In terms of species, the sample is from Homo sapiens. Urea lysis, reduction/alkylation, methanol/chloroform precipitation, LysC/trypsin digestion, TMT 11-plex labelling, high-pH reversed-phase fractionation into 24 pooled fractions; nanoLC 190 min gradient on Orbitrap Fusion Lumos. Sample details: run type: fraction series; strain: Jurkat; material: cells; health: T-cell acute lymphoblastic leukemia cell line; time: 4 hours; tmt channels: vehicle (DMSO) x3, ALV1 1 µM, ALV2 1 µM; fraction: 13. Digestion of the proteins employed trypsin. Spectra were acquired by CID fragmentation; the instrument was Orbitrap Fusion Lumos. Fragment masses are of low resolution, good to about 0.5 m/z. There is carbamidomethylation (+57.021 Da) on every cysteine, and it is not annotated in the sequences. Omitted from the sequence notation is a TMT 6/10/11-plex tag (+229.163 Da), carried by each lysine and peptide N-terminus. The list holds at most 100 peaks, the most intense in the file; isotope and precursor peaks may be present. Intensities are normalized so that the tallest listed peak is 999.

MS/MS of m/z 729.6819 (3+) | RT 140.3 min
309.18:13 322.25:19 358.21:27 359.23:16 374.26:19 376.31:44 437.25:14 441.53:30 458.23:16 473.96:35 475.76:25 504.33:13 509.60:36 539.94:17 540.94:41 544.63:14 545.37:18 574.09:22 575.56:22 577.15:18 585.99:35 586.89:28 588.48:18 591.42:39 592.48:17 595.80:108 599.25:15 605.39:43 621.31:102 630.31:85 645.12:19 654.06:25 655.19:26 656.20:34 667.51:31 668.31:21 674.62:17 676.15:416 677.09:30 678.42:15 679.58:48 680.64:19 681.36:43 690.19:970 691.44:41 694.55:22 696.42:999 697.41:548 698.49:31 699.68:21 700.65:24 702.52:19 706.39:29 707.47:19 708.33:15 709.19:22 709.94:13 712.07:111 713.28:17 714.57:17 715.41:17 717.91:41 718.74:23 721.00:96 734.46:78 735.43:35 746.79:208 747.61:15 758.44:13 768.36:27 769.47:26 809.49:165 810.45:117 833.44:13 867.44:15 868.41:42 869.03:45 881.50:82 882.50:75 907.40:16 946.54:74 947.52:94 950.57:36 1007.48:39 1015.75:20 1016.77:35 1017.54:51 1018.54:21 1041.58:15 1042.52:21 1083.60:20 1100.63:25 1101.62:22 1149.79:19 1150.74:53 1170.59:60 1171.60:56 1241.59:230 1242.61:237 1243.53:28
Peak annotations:
- 696.42: y5
- 809.49: y6
- 946.54: y7
- 473.96: y7^2+
- 1017.54: y8
- 654.06: y10^2+
- 605.39: b3
- 734.46: b4
- 881.50: b5
- 1170.59: b7
- 1241.59: b8
- 621.31: b8^2+
- 690.19: b9^2+
- 746.79: b10^2+
- 697.41: y5 isotope
- 735.43: b4 isotope
- 1018.54: y8 isotope
- 1171.60: b7 isotope
Peptide: NNFEFCEAHIPFYNR (99%)
Chemical formula: C97[13C]4H140N25[15N]O27S | Calculated monoisotopic mass: 2186.0206 Da | Cleavages seen: 7 of 14 | Protein match: AP-5 complex subunit mu-1 (AP5M1, Q9H0R1) | Protein positions: 349-363 | Order taken from the database: N1-F3, C6-E7, P11-R15